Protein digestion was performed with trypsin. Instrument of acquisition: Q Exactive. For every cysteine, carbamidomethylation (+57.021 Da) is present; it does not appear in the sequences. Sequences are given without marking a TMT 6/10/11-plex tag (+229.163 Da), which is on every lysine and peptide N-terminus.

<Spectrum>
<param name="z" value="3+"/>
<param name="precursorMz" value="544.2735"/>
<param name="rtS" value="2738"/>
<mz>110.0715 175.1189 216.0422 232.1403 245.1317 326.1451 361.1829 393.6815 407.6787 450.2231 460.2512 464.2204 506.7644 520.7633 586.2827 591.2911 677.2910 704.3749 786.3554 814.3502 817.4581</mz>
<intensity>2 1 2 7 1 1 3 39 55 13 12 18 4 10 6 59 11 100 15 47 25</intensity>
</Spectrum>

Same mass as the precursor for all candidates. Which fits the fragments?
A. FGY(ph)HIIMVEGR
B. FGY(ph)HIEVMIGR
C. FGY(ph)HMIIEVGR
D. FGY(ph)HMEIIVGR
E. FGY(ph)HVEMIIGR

Candidate A. Matching the b and y ions to the spectrum gives 13 for A, 8 for B, 8 for C, 6 for D and 6 for E.

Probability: 99%
Ion assignments: y6 = 704.37; y5 = 591.29; b4^2+ = 407.68; b4 = 814.35; y7 = 817.46; b5^2+ = 464.22; a4 = 786.36; y4 = 460.25; b3 = 677.29; b6^2+ = 520.76; y2 = 232.14; b7^2+ = 586.28; y3 = 361.18; immonium H = 110.07; immonium Y(ph) = 216.04; int. IM = 245.13; y1 = 175.12